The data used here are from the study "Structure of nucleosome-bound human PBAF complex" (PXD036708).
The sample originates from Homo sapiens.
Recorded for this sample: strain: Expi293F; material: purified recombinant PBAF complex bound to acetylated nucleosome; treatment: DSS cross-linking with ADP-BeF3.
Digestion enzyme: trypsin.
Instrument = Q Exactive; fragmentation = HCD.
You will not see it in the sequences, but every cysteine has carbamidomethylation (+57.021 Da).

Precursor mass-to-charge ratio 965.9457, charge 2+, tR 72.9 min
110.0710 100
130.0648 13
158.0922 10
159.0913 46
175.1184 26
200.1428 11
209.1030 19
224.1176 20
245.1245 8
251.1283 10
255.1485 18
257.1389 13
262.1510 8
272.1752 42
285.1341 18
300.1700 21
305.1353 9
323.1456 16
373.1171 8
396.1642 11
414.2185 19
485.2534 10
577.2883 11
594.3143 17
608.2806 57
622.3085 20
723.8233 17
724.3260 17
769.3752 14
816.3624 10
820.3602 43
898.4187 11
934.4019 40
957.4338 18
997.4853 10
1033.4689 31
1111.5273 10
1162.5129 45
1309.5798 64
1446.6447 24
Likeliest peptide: WLNAHFEVNPDCSVSR, 99%
Modifications: only the fixed ones
Formula: C84H123N25O26S
Share of listed intensity explained: 87%
Cleavages seen: 10 of 15
From protein: AT-rich interactive domain-containing protein 2 (ARID2, Q68CP9)
Organism: Homo sapiens
Measured neutral mass: 1929.877 Da
Order not fixed by the main ion series: W1-L2, N3-A4, P10-D11, C12-V14
What each peak is: immonium H = 110.0710; y1-NH3 = 158.0922; immonium W = 159.0913; y1 = 175.1184; internal AH = 209.1030; y2-NH3 = 245.1245; internal HF-CO = 257.1389; y2 = 262.1510; a2 = 272.1752; internal HF = 285.1341; b2 = 300.1700; internal NAH = 323.1456; internal PDC = 373.1171; b4 = 485.2534; a5 = 594.3143; y5 = 608.2806; b5 = 622.3085; y12++ = 723.8233; y12++ M+1 = 724.3260; b6 = 769.3752; y14++ = 816.3624; y7 = 820.3602; b7 = 898.4187; y8 = 934.4019; precursor-NH3++ = 957.4338; b8 = 997.4853; y9 = 1033.4689; b9 = 1111.5273; y10 = 1162.5129; y11 = 1309.5798; y12 = 1446.6447